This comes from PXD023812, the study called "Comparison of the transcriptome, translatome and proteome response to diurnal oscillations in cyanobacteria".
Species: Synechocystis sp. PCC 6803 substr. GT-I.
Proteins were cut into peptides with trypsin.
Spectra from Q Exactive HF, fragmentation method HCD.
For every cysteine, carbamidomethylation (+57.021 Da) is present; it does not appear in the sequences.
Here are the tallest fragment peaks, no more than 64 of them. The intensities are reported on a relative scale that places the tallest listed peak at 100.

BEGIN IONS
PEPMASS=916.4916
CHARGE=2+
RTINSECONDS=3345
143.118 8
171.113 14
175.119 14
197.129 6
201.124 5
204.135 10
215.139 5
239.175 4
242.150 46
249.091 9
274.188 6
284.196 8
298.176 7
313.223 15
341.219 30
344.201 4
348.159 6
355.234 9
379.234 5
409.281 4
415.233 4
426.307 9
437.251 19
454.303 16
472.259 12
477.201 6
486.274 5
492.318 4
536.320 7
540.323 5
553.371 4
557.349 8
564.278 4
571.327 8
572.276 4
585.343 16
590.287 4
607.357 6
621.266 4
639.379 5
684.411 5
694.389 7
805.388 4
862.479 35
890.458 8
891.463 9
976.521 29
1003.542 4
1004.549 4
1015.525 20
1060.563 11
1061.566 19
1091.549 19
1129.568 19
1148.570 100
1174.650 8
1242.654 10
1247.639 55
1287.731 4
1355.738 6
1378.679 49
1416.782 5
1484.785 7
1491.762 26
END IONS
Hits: {"GLAVLMVGDNPASAVYVR": 0.99}
Mods: none | Chemical formula: C81H134N22O24S | Theoretical neutral mass: 1830.9662 Da | Precursor error: +1.3 ppm | Matched intensity: 67% | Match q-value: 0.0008 | Taxon: Synechocystis sp. | Neutral mass: 1830.969 Da
Identified fragments:
143.118	a(2)
171.113	b(2)
175.119	y(1)
242.150	b(3)
274.188	y(2)
284.196	int(LAV)
313.223	a(4)
341.219	b(4)
344.201	int(VLM)
426.307	a(5)
437.251	y(3)
454.303	b(5)
536.320	y(4)
557.349	a(6)
585.343	b(6)
607.357	y(5)
684.411	b(7)
694.389	y(6)
862.479	y(8)
976.521	y(9)
1091.549	y(10)
1148.570	y(11)
1247.639	y(12)
1378.679	y(13)
1491.762	y(14)